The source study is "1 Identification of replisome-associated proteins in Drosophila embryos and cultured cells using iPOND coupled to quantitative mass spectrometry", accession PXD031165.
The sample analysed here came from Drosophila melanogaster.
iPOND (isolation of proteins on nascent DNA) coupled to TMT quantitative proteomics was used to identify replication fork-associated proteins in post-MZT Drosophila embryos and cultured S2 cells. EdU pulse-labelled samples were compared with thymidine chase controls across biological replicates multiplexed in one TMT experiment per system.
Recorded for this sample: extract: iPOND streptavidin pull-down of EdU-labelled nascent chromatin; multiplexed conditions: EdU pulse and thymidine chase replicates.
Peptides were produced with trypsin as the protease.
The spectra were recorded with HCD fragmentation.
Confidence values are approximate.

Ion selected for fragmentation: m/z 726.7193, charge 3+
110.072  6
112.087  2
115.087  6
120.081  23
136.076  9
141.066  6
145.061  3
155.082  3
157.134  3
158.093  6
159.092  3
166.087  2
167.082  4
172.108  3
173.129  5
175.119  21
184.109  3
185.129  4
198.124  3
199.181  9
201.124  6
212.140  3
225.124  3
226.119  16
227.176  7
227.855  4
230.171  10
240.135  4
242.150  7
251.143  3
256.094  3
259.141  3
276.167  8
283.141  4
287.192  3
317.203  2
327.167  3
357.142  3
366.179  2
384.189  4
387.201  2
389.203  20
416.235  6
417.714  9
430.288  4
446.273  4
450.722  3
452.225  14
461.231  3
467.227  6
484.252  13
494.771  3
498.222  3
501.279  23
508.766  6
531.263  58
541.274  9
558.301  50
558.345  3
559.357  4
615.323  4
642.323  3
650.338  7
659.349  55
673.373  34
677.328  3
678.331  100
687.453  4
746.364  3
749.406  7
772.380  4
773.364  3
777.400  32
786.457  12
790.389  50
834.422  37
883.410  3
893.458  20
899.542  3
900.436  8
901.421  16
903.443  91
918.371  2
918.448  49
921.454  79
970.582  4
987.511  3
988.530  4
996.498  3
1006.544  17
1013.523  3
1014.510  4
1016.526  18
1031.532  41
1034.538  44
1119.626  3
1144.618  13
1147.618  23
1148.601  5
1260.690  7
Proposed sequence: [+229.1629]-GEDFVGSLLLQMTGPQTR
Certainty: 99%
Next best: none close
Theoretical neutral mass: 2177.1353 Da
Precursor error: +0.3 ppm
Backbone bonds with an ion: 16 of 17
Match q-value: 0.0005
Observed mass: 2177.136 Da
Order not fixed by the main ion series: P15-Q16
Marked peaks:
* 112.09 = imm. R-NH3
* 120.08 = imm. F
* 145.06 = GS internal
* 155.08 = GP internal
* 158.09 = y1-NH3
* 173.13 = SL-CO internal
* 175.12 = y1
* 198.12 = PQ-CO internal
* 199.18 = LL-CO internal
* 201.12 = SL internal
* 226.12 = PQ internal
* 227.18 = LL internal
* 230.17 = whole tag
* 242.15 = LQ internal
* 251.14 = y4²⁺
* 259.14 = y2-NH3
* 276.17 = y2
* 283.14 = GPQ internal
* 287.19 = b1
* 327.17 = PQT internal
* 384.19 = TGPQ internal
* 387.20 = y3-NH3
* 416.24 = b2
* 450.72 = y8-H2O²⁺
* 484.25 = y4-NH3
* 501.28 = y4
* 531.26 = b3
* 541.27 = y5-NH3
* 558.30 = y5
* 642.32 = y6-NH3
* 650.34 = a4
* 659.35 = y6
* 678.33 = b4
* 749.41 = a5
* 772.38 = y7-H2O
* 773.36 = y7-NH3
* 777.40 = b5
* 790.39 = y7
* 834.42 = b6
* 893.46 = a7
* 900.44 = y8-H2O
* 901.42 = y8-NH3
* 903.44 = b7-H2O
* 918.45 = y8
* 921.45 = b7
* 1006.54 = a8
* 1013.52 = y9-H2O
* 1014.51 = y9-NH3
* 1016.53 = b8-H2O
* 1031.53 = y9
* 1034.54 = b8
* 1119.63 = a9
* 1144.62 = y10
* 1147.62 = b9